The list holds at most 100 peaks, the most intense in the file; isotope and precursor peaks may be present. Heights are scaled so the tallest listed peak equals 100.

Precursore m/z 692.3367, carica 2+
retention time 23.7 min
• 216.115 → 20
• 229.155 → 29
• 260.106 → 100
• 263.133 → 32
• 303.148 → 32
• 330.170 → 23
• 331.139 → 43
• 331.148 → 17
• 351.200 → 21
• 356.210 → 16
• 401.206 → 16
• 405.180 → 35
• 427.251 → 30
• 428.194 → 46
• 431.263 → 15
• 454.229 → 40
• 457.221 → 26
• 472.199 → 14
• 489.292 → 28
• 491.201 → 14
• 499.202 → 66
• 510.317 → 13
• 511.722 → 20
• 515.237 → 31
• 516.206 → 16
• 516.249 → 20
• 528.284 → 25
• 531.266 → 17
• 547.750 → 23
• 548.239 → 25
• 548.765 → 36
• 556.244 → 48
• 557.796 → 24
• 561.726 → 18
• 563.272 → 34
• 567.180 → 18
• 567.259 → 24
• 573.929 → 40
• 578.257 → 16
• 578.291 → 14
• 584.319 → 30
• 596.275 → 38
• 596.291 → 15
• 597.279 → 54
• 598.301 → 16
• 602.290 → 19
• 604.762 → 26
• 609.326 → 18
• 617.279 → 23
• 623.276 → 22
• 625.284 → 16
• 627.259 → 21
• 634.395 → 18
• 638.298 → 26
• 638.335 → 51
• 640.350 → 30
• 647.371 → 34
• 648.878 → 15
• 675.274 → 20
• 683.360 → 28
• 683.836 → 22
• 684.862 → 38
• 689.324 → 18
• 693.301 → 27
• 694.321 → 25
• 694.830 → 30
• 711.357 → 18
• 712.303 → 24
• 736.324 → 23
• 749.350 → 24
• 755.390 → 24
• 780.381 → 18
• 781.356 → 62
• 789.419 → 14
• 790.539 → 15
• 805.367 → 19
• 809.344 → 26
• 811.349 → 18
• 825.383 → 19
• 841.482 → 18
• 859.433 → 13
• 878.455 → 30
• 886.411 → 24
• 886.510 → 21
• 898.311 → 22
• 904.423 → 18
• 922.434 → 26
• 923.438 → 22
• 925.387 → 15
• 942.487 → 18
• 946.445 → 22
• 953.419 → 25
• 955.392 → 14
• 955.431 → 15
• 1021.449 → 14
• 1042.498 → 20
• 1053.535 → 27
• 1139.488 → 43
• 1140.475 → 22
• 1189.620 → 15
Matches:
* MGAAPPAN(deam)GQGWLL [50%]
Assignments: 431.263: y_3; 859.433: y_8; 1053.535: y_10; 260.106: b_3; 331.148: b_4; 428.194: b_5; 596.291: b_7; 953.419: b_11; 1139.488: b_12; 303.148: a_4; 683.836: parent-NH3^2+

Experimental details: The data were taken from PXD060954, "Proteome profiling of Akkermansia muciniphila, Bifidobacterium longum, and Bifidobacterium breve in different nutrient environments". Organism(s): Akkermansia muciniphila ATCC BAA-835. Sample details: strain: ATCC BAA-835; treatment: monoculture; medium: BHI base medium; material: cell pellet; time: 24 h. Proteins were digested with trypsin. The mass spectrometer used for acquisition was timsTOF Pro.